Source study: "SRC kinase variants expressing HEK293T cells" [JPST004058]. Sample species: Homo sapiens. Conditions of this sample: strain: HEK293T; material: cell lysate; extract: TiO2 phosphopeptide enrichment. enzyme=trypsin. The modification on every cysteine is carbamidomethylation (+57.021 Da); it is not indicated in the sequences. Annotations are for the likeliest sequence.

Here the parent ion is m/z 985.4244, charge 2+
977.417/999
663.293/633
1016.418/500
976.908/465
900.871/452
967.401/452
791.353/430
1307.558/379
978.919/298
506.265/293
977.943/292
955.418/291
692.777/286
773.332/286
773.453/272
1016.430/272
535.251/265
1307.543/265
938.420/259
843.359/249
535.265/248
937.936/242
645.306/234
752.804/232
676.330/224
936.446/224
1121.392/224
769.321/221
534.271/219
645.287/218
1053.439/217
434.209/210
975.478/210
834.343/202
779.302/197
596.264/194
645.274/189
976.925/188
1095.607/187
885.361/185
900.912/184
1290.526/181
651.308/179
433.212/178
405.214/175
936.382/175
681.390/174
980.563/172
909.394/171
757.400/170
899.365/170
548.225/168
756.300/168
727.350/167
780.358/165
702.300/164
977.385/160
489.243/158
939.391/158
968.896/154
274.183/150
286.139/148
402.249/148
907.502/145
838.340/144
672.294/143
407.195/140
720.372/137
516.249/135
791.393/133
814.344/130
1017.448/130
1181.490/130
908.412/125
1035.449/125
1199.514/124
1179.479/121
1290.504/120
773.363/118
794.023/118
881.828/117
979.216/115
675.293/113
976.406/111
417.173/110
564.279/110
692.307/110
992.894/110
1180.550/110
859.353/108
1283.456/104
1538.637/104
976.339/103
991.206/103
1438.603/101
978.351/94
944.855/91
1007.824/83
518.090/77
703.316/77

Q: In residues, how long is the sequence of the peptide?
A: Peptide length = 16 residues.

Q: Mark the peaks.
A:
| m/z | ion |
|---|---|
| 274.183 | y2 |
| 402.249 | y4 |
| 645.274 | y5 |
| 773.332 | y6 |
| 1016.418 | y8 |
| 1179.479 | y9 |
| 1307.543 | y10 |
| 769.321 | y12^2 |
| 286.139 | b3 |
| 433.212 | b4 |
| 663.293 | b6 |
| 791.353 | b7 |
| 756.300 | y6-17 |
| 885.361 | y7-17 |
| 1290.526 | y10-17 |
| 834.343 | y13-17^2 |
| 516.249 | b5-18 |
| 645.287 | b6-18 |
| 1307.558 | b11-18 |
| 405.214 | a4 |
| 936.446 | p-98^2 |
| 976.406 | p-18^2 |
| 976.908 | p-17^2 |
| 977.417 | p-17^2 M+1 |

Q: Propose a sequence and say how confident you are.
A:
1. VADFTEQYNEQY(ph)GAVR (0.99)

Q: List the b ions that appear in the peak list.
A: b3, b4, b6 and b7.